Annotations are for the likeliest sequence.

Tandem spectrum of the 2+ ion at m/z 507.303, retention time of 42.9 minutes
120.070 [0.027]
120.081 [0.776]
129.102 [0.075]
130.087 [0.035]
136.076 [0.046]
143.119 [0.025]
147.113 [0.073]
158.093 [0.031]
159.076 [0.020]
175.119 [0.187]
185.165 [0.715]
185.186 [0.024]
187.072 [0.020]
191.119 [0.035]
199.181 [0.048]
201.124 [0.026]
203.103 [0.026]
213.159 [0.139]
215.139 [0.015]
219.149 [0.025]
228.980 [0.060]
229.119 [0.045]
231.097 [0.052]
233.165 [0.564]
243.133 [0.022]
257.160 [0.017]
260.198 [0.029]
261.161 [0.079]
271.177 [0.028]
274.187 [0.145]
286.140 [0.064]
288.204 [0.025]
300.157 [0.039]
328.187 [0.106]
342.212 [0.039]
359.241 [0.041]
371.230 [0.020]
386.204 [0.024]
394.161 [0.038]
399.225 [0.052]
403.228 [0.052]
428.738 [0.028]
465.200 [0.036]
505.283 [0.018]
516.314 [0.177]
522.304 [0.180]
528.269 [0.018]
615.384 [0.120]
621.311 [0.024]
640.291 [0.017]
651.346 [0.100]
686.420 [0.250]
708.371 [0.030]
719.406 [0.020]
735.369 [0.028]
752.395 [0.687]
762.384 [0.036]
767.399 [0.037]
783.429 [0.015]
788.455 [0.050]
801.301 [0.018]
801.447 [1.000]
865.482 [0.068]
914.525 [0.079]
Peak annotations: y1 at 175.119, y2 at 274.187, y3 at 403.228, y4 at 516.314, y5 at 615.384, y6 at 686.420, y7 at 801.447, y8 at 914.525, b2 at 213.159, b3 at 328.187, b4 at 399.225, y1-NH3 at 158.093, y2-NH3 at 257.160, y3-NH3 at 386.204, y7-H2O at 783.429, a2 at 185.165, a4 at 371.230, DA-CO internal at 159.076, DA internal at 187.072, ID-CO internal at 201.124, IE-CO internal at 215.139, ID internal at 229.119, IE internal at 243.133, DAV internal at 286.140, IDA internal at 300.157
Best hit: VIDAVIEVR, 99%
Monoisotopic mass: 1012.5917 Da
Matched intensity: 49%
Backbone bonds with an ion: 8 of 8
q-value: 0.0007
Residues the ladder does not order: none

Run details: Recorded for this sample: organism: Metallosphaera javensis and Candidatus Micrarchaeota ARM-1; material: whole cells; treatment: co-culture with symbiont ARM-1. Enzyme: trypsin. The spectra come from Orbitrap Exploris 480, and fragmentation was by HCD.